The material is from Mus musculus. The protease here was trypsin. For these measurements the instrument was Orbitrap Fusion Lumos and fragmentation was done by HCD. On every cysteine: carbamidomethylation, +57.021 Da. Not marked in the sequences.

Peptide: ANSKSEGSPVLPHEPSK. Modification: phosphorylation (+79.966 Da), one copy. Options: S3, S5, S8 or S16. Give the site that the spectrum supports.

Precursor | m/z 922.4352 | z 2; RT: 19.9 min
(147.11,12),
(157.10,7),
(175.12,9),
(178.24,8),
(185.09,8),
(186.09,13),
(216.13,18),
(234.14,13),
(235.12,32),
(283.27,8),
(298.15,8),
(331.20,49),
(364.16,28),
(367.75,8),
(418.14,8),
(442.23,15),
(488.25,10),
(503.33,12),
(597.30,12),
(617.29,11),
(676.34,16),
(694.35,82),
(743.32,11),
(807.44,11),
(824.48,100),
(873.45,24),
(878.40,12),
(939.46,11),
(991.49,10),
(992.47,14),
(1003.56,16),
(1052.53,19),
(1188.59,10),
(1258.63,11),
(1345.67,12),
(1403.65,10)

Localized to S8: ANSKSEGS(ph)PVLPHEPSK. The evidence from b(5) at 488.25 and b(6) at 617.29 fits S8 and not S5. The assignment to S8 agrees with b(5) at 488.25 and b(6) at 617.29, while the assignment to S3 does not. There is a fit between y(3) at 331.20, y(6) at 694.35 and y(9) at 1003.56 and S8, and none between y(3) at 331.20, y(6) at 694.35 and y(9) at 1003.56 and S16.

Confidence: 0.99
Annotated peaks:
694.35: y(6)
331.20: y(3)
235.12: internal PH
364.16: internal PHE
873.45: precursor-H3PO4^2
1052.53: b(11)-H3PO4
216.13: y(2)-H2O
1003.56: y(9)
676.34: y(6)-H2O
442.23: y(4)-H2O
186.09: b(2)
234.14: y(2)
147.11: y(1)
1345.67: y(13)-H3PO4
597.30: y(5)
878.40: y(16)-NH3^2
1258.63: y(12)-H3PO4
939.46: b(10)-H3PO4
617.29: b(6)
488.25: b(5)
185.09: internal PS
157.10: internal PS-CO